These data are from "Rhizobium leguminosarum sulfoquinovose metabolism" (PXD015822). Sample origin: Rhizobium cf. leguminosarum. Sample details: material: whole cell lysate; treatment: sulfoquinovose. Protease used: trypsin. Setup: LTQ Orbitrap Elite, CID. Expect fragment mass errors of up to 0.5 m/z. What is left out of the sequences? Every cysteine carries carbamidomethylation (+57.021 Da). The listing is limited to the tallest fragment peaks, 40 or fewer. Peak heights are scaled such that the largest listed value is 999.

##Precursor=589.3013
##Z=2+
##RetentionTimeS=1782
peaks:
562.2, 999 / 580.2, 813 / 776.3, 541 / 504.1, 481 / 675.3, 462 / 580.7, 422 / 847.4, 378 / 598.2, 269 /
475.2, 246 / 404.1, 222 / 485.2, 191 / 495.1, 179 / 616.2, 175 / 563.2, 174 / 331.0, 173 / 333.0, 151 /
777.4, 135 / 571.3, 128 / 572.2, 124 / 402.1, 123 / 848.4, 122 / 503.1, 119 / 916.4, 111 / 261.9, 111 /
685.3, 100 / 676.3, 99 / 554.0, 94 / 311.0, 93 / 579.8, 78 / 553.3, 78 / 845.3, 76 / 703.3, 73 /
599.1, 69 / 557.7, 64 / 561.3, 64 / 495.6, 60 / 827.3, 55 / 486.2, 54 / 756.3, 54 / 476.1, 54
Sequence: LGCATISAAASR - high, 99%
Modified residues: only the fixed ones | Precursor error: -3.4 ppm | Bond coverage: 9 of 11 | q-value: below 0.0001 | Observed mass: 1176.588 Da | Stretches of unproven order: L1-G2, S11-R12
Fragment annotation: y2 +SR 261.9 | y3 +A 333.0 | y4 +A 404.1 | y5 +A 475.2 | y6 +S 562.2 | y7 +I 675.3 | y8 +T 776.3 | y9 +A 847.4 | y10++ +C 504.1 | b3 +LGC 331.0 | b4 +A 402.1 | b5 +T 503.1 | b6 +I 616.2 | b7 +S 703.3 | b9 +AA 845.3 | b10 +A 916.4 | y10-H2O++ 495.1 | b5-H2O 485.2 | b6-H2O 598.2 | b7-H2O 685.3 | b8-H2O 756.3 | b9-H2O 827.3 | parent-H2O++ 580.2 | y5 isotope 476.1 | b5-H2O isotope 486.2 | y6 isotope 563.2 | b6-H2O isotope 599.1 | y7 isotope 676.3 | y8 isotope 777.4 | y9 isotope 848.4